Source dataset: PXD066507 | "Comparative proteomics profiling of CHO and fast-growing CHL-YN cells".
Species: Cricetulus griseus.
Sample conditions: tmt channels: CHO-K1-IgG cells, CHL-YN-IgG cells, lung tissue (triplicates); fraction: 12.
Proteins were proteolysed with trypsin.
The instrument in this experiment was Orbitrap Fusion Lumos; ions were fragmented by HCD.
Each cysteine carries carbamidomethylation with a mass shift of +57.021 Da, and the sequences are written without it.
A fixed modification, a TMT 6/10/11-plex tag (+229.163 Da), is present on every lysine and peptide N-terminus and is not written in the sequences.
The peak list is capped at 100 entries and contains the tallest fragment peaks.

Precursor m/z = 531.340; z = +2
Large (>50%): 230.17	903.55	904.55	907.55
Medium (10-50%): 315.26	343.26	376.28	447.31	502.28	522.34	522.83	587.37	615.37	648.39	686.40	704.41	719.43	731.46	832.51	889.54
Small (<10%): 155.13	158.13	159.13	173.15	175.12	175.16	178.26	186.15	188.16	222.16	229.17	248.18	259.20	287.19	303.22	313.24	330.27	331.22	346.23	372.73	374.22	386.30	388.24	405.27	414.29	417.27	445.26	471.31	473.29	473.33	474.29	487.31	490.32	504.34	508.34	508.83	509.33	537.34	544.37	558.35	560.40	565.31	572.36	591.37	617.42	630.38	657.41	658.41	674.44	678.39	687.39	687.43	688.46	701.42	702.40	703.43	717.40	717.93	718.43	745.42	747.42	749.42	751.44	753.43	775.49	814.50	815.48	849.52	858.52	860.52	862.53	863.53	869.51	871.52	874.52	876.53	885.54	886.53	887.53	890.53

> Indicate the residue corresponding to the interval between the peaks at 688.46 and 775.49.
The spacing of 87.03 matches serine (S), whose residue mass is 87.03.

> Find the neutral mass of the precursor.
1060.665 Da, where the mass equals 2 times (m/z − 1.00728).

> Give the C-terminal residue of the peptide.
K, lysine.

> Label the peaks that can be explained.
cleaved tag = 230.17; a_1 = 259.20; b_1 = 287.19; a_2 = 346.23; b_2 = 374.22; y_1 = 376.28; a_3 = 417.27; b_3 = 445.26; y_2 = 447.31; a_4 = 474.29; b_4 = 502.28; p-H2O++ = 522.34; p-NH3++ = 522.83; y_3 = 560.40; a_5 = 587.37; b_5 = 615.37; y_4 = 617.42; a_6 = 658.41; b_6 = 686.40; y_5 = 688.46; y_6 = 775.49

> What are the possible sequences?
GSAGLAK, 99%

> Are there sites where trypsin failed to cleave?
None were missed.